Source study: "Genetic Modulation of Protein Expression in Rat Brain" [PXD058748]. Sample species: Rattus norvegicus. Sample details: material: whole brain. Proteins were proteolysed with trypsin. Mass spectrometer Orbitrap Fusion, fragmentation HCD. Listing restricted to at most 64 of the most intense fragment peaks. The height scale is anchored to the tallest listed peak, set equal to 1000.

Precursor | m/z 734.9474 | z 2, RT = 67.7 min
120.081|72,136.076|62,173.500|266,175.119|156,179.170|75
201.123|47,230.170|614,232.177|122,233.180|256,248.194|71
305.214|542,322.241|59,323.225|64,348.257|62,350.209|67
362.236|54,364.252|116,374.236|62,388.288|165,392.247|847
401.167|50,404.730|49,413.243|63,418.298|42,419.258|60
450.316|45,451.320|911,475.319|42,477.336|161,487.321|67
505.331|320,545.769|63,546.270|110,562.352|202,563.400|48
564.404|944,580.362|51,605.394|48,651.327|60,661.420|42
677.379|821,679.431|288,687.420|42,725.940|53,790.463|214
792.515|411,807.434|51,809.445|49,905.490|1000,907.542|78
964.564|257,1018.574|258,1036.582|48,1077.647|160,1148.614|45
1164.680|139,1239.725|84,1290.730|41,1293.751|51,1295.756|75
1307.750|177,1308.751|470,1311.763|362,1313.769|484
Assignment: (tmtpro)-SIGDLDLK(tmtpro) [confident, 99%]
Molecular formula: C53[13C]14H115N11[15N]4O20; Theoretical neutral mass: 1467.8794 Da; Cleavages seen: 7 of 7; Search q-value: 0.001; Residues the ladder does not order: none
Assignments:
  305.214 whole tag
  364.252 a1
  392.247 b1
  401.167 internal GDLD
  451.320 y1
  477.336 a2
  487.321 b2-H2O
  505.331 b2
  562.352 b3
  564.404 y2
  661.420 y3-H2O
  677.379 b4
  679.431 y3
  725.940 parent-H2O^2
  790.463 b5
  792.515 y4
  905.490 b6
  907.542 y5
  964.564 y6
  1018.574 b7
  1077.647 y7